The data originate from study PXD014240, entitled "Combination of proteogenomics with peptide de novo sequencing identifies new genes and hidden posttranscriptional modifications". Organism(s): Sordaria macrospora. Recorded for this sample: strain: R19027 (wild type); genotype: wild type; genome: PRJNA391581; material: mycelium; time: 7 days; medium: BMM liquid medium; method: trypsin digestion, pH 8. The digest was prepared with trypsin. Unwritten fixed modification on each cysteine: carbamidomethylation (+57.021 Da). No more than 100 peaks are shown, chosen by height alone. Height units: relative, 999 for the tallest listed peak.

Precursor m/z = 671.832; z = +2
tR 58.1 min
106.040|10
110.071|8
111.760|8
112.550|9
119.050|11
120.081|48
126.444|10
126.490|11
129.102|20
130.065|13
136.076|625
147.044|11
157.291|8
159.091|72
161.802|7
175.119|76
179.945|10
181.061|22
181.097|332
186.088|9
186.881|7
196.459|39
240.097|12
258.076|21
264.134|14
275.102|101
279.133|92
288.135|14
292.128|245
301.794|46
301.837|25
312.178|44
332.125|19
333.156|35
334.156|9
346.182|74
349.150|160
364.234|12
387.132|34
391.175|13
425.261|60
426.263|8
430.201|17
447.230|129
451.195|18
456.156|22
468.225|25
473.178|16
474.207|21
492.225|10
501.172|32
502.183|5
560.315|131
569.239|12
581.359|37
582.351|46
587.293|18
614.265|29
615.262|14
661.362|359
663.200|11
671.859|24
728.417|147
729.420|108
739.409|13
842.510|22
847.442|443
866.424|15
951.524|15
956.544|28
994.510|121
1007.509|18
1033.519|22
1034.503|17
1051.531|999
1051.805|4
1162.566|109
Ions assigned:
y1 175.119
y3 346.182
y4 447.230
y5 560.315
y6 661.362
y7 847.442
y8 994.510
y9 1051.531
b2 292.128
b3 349.150
y4-NH3 430.201
y9-H2O 1033.519
y9-NH3 1034.503
y10-NH3 1162.566
b2-NH3 275.102
b3-NH3 332.125
a2 264.134
internal-QG 186.088
internal-WT 288.135
internal-QGF 333.156
internal-FW 334.156
internal-GFW 391.175
internal-GFWT 492.225
immonium F 120.081
immonium Y 136.076
immonium W 159.091
Leading candidate: YQGFWTLTGNR
Confidence: very strong
Close rivals: nothing close
Explained intensity: 71% | Cleavages seen: 8 of 10 | From protein: NADP-dependent oxidoreductase domain-containing protein (SMACR_02410, A0A8S8ZJG0) | Precursor neutral mass: 1341.649 Da